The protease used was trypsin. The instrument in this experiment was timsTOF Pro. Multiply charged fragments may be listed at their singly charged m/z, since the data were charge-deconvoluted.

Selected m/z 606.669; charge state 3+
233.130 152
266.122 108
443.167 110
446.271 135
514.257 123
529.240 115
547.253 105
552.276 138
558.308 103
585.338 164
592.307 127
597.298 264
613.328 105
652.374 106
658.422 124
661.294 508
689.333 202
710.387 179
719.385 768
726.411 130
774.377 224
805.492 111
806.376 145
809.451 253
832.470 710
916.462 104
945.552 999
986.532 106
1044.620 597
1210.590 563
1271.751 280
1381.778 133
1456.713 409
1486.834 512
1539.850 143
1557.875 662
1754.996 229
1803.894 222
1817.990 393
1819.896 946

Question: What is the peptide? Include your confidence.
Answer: M(+15.99)LASQNIVLILC(+57.02)GNKK
Confidence: 0.99
Other candidates: none close

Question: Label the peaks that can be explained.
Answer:
y(8): 945.552
y(6): 719.385
y(7): 832.470
y(14): 1557.875
y(9): 1044.620
y(13): 1486.834
b(6): 661.294
precursor: 1817.990
y(11): 1271.751
b(6)-CH4SO: 597.298
b(8)-CH4SO: 809.451
b(7): 774.377
precursor-CH4SO(3+): 585.338
a(2): 233.130
y(14)-H2O: 1539.850
y(4): 446.271
b(5)-H2O: 529.240
b(9): 986.532
b(5): 547.253

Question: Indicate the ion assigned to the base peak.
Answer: Identity of m/z 945.552: y(8) - the last 8 residues (LILCGNKK), charge 1+.

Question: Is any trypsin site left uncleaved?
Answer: 1 (after K15).